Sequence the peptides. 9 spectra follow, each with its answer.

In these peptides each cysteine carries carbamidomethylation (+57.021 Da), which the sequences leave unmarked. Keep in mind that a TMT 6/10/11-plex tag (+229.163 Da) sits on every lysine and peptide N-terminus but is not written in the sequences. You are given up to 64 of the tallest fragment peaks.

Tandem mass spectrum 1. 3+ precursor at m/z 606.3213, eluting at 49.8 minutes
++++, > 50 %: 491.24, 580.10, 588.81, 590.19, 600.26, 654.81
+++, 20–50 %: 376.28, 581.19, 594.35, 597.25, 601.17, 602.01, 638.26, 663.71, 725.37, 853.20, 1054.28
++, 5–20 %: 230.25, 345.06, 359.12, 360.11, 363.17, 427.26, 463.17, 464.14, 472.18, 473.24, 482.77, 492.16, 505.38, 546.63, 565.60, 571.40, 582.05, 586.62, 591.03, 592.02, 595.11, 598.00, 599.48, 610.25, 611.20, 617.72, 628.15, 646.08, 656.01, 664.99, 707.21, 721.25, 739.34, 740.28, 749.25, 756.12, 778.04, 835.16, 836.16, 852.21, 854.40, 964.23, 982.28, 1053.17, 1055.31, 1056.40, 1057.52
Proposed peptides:
  IYSNAGEQSFDK | near certain
Peak labels:
m/z 376.28: y(1)
m/z 491.24: y(2)
m/z 638.26: y(3)
m/z 725.37: y(4)
m/z 363.17: y(4)^2
m/z 853.20: y(5)
m/z 427.26: y(5)^2
m/z 982.28: y(6)
m/z 964.23: b(7)
m/z 590.19: b(9)^2
m/z 663.71: b(10)^2
m/z 721.25: b(11)^2
m/z 359.12: y(1)-NH3
m/z 473.24: y(2)-H2O
m/z 654.81: b(10)-H2O^2
m/z 482.77: b(7)^2 or y(6)-H2O^2
m/z 546.63: b(8)^2 or y(8)-H2O^2
m/z 600.26: precursor-H2O^3
m/z 492.16: y(2) isotope

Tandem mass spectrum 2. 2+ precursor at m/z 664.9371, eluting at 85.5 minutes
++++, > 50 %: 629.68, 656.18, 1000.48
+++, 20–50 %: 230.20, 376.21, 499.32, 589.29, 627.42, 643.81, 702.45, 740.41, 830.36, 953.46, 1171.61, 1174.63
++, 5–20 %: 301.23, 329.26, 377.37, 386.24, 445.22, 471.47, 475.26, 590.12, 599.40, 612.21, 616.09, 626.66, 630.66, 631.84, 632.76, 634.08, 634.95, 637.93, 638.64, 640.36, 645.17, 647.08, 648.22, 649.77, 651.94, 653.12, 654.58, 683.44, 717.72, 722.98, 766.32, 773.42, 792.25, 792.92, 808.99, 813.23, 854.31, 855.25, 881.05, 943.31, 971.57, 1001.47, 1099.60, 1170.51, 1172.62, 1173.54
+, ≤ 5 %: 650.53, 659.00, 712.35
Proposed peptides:
  VGLQLNVK | near certain
Peak labels:
m/z 376.21: y(1)
m/z 475.26: y(2)
m/z 589.29: y(3)
m/z 702.45: y(4)
m/z 830.36: y(5)
m/z 1000.48: y(7)
m/z 329.26: b(1)
m/z 386.24: b(2)
m/z 499.32: b(3)
m/z 627.42: b(4)
m/z 740.41: b(5)
m/z 953.46: b(7)
m/z 301.23: a(1)
m/z 712.35: a(5)
m/z 656.18: precursor-H2O^2
m/z 377.37: y(1) isotope
m/z 590.12: y(3) isotope
m/z 1001.47: y(7) isotope

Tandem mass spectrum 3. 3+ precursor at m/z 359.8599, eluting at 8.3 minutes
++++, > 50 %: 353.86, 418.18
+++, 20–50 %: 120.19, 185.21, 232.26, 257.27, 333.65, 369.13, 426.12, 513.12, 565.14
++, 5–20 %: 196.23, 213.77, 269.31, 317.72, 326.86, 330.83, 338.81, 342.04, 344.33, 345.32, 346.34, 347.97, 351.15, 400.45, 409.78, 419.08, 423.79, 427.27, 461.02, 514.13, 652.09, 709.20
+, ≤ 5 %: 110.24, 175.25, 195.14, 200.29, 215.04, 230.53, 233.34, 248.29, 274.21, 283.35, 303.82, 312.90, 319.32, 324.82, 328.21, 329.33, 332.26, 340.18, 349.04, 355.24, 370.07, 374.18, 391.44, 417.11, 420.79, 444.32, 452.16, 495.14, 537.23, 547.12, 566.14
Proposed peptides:
  STFSGHGR | near certain
Peak labels:
m/z 232.26: y(2)
m/z 369.13: y(3)
m/z 185.21: y(3)^2
m/z 426.12: y(4)
m/z 213.77: y(4)^2
m/z 513.12: y(5)
m/z 257.27: y(5)^2
m/z 418.18: b(2)
m/z 565.14: b(3)
m/z 709.20: b(5)
m/z 423.79: b(6)^2
m/z 452.16: b(7)^2
m/z 317.72: b(4)-H2O^2
m/z 537.23: a(3)
m/z 353.86: precursor-H2O^3
m/z 120.19: immonium F
m/z 370.07: y(3) isotope
m/z 419.08: b(2) isotope
m/z 427.27: y(4) isotope
m/z 514.13: y(5) isotope
m/z 566.14: b(3) isotope

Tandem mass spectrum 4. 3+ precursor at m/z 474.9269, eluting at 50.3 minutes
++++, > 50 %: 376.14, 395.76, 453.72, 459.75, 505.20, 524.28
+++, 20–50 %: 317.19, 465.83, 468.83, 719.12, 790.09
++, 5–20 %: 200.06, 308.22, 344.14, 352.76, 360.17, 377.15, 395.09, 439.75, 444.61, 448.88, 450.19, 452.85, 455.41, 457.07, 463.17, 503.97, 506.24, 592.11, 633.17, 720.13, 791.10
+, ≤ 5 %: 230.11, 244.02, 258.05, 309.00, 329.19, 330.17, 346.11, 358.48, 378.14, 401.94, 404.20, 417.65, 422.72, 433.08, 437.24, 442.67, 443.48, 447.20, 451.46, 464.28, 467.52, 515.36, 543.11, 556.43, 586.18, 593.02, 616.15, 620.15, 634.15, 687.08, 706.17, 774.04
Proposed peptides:
  GMSDVAQEK | near certain
Peak labels:
m/z 376.14: y(1)
m/z 505.20: y(2)
m/z 633.17: y(3)
m/z 317.19: y(3)^2
m/z 352.76: y(4)^2
m/z 620.15: b(4)
m/z 719.12: b(5)
m/z 360.17: b(5)^2
m/z 790.09: b(6)
m/z 395.76: b(6)^2
m/z 524.28: b(8)^2
m/z 459.75: y(6)^2 or b(7)^2
m/z 468.83: precursor-H2O^3
m/z 377.15: y(1) isotope
m/z 506.24: y(2) isotope
m/z 634.15: y(3) isotope
m/z 720.13: b(5) isotope
m/z 791.10: b(6) isotope

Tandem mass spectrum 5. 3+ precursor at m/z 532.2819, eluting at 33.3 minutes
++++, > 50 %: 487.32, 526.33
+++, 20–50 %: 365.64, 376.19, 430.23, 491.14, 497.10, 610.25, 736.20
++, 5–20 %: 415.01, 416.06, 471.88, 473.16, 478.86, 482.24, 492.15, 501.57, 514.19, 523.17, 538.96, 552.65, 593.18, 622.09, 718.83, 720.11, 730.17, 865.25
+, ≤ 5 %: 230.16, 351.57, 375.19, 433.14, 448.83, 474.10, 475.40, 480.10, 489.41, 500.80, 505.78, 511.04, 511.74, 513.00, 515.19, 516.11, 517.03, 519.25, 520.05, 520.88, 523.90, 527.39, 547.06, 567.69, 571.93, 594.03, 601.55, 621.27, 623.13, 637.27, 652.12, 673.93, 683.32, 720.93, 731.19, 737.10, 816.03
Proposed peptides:
  YSLHENMDK | near certain
Peak labels:
m/z 376.19: y(1)
m/z 491.14: y(2)
m/z 622.09: y(3)
m/z 736.20: y(4)
m/z 865.25: y(5)
m/z 433.14: y(5)^2
m/z 501.57: y(6)^2
m/z 593.18: b(3)
m/z 730.17: b(4)
m/z 365.64: b(4)^2
m/z 430.23: b(5)^2
m/z 487.32: b(6)^2
m/z 552.65: b(7)^2
m/z 610.25: b(8)^2
m/z 473.16: y(2)-H2O
m/z 526.33: precursor-H2O^3
m/z 492.15: y(2) isotope
m/z 594.03: b(3) isotope
m/z 623.13: y(3) isotope
m/z 731.19: b(4) isotope
m/z 737.10: y(4) isotope

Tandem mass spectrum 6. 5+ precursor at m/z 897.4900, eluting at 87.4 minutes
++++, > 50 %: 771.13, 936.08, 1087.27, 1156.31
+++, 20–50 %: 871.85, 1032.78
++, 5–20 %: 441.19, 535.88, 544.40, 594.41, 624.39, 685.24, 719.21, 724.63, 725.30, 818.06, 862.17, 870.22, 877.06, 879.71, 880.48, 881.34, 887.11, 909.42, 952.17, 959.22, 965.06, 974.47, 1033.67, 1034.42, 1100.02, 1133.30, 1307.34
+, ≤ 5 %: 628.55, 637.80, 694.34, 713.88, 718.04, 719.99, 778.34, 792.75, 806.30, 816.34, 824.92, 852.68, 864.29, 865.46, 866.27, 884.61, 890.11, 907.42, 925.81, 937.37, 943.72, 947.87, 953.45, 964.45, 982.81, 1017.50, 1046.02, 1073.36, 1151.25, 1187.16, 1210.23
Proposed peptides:
  AASAFFTYVSLNQEGKPM(ox)PVPQLVPETEDEKK | very likely
Peak labels:
m/z 936.08: y(12)^2
m/z 1034.42: y(14)^2
m/z 1156.31: y(16)^2
m/z 771.13: y(16)^3
m/z 594.41: b(9)^2
m/z 1087.27: b(16)^2
m/z 1307.34: b(20)^2
m/z 441.19: b(3)-H2O

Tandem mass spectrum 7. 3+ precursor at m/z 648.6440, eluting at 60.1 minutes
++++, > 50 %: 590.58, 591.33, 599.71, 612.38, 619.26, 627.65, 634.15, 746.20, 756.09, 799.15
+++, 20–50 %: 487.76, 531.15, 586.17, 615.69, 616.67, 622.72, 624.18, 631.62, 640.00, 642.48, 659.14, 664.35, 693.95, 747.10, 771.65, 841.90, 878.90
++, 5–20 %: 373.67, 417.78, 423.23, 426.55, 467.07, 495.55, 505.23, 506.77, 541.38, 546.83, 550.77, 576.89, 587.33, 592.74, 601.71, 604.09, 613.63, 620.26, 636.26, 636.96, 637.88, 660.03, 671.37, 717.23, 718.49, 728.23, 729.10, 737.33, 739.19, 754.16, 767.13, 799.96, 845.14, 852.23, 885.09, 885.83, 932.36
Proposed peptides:
  DFCSLCSVSQENLR | near certain
Peak labels:
m/z 531.15: y(4)
m/z 746.20: y(6)
m/z 423.23: y(7)^2
m/z 932.36: y(8)
m/z 467.07: y(8)^2
m/z 546.83: y(9)^2
m/z 739.19: b(4)
m/z 599.71: b(8)^2

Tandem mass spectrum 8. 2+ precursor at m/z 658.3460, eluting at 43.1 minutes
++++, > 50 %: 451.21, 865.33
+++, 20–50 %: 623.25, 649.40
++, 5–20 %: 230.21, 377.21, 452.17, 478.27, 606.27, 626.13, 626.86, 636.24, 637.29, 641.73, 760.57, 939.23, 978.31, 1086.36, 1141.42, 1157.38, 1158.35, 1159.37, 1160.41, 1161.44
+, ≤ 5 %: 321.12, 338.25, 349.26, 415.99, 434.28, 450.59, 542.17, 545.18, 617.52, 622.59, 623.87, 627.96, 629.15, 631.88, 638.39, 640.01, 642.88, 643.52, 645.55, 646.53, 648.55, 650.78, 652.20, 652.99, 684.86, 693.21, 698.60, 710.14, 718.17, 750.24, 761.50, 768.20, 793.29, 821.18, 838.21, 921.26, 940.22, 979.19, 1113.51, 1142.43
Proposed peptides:
  FTQSGDLYR | near certain
Peak labels:
m/z 451.21: y(3)
m/z 623.25: y(5)
m/z 710.14: y(6)
m/z 838.21: y(7)
m/z 939.23: y(8)
m/z 377.21: b(1)
m/z 478.27: b(2)
m/z 750.24: b(5)
m/z 865.33: b(6)
m/z 978.31: b(7)
m/z 1141.42: b(8)
m/z 321.12: y(2)-NH3
m/z 434.28: y(3)-NH3
m/z 349.26: a(1)
m/z 1113.51: a(8)
m/z 649.40: precursor-H2O^2
m/z 452.17: y(3) isotope
m/z 940.22: y(8) isotope
m/z 979.19: b(7) isotope
m/z 1142.43: b(8) isotope

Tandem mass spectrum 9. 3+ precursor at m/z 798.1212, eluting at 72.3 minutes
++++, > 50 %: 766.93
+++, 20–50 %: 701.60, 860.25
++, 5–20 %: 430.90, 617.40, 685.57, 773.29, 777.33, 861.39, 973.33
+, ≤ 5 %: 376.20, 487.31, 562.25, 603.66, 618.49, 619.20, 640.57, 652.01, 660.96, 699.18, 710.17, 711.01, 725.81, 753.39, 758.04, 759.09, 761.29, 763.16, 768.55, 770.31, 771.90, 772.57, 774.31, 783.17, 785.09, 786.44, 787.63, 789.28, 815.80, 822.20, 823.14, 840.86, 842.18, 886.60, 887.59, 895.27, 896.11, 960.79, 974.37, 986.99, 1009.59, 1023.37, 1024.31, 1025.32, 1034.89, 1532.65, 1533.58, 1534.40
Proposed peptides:
  SAAPEPIQPISVIPGSGGEK | very likely
Peak labels:
m/z 562.25: y(3)
m/z 619.20: y(4)
m/z 763.16: y(6)
m/z 860.25: y(7)
m/z 430.90: y(7)^2
m/z 973.33: y(8)
m/z 685.57: y(12)^2
m/z 1023.37: b(8)
m/z 617.40: b(10)^2
m/z 710.17: b(12)^2
m/z 1532.65: b(13)
m/z 766.93: b(13)^2
m/z 887.59: b(16)^2
m/z 701.60: b(12)-H2O^2
m/z 861.39: y(7) isotope
m/z 974.37: y(8) isotope
m/z 1024.31: b(8) isotope
m/z 1533.58: b(13) isotope

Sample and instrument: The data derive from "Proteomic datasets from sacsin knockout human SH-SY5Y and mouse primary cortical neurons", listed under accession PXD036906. Organism of origin: Mus musculus. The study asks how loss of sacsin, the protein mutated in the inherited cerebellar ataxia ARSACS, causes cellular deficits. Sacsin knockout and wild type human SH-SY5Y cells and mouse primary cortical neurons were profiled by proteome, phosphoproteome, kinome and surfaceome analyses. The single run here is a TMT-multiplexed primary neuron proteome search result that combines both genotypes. Proteins were subjected to digestion with trypsin. Frag. method: CID. Fragment m/z values are accurate only to about 0.5.